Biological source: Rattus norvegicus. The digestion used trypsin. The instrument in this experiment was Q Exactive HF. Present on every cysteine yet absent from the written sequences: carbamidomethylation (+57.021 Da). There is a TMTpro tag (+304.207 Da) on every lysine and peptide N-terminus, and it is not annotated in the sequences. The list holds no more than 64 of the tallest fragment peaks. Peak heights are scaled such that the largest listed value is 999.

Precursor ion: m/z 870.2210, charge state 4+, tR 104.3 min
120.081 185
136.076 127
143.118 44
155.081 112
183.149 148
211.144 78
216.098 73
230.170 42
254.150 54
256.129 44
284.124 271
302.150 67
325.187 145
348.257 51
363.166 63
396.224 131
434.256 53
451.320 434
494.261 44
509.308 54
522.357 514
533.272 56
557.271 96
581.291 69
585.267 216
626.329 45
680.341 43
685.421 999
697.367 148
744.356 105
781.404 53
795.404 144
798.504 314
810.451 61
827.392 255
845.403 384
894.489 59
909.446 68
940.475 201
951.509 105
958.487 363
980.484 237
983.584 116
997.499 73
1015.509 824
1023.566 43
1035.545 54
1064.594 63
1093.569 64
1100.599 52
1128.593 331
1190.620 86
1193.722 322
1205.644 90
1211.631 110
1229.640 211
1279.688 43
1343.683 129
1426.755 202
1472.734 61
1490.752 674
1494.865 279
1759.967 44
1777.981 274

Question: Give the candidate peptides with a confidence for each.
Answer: EM(ox)YTLGITNFPIPGEPGFPLNAIYAK
Estimated confidence: 0.99

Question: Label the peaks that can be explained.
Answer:
ion	m/z
imm(F)	120.081
imm(Y)	136.076
int PG	155.081
int PI-CO	183.149
int PI	211.144
int TN	216.098
int PGE	284.124
int PGF	302.150
int PLN	325.187
int TNF	363.166
int PLNA	396.224
b1	434.256
y1	451.320
int PIPGE	494.261
int PLNAI	509.308
y2	522.357
b2	581.291
int PGEPGF	585.267
int PGFPLN	626.329
y3	685.421
b3	744.356
b4-CH4SO	781.404
y4	798.504
b4-H2O	827.392
b4	845.403
b5-CH4SO	894.489
b5-H2O	940.475
b6-CH4SO	951.509
b5	958.487
y6	983.584
b6-H2O	997.499
b6	1015.509
b7-CH4SO	1064.594
a7	1100.599
b7	1128.593
y8	1193.722
b8-H2O	1211.631
b8	1229.640
b9-CH4SO	1279.688
b9	1343.683
b10-CH4SO	1426.755
b10-H2O	1472.734
b10	1490.752
y11	1494.865
y14-H2O	1759.967
y14	1777.981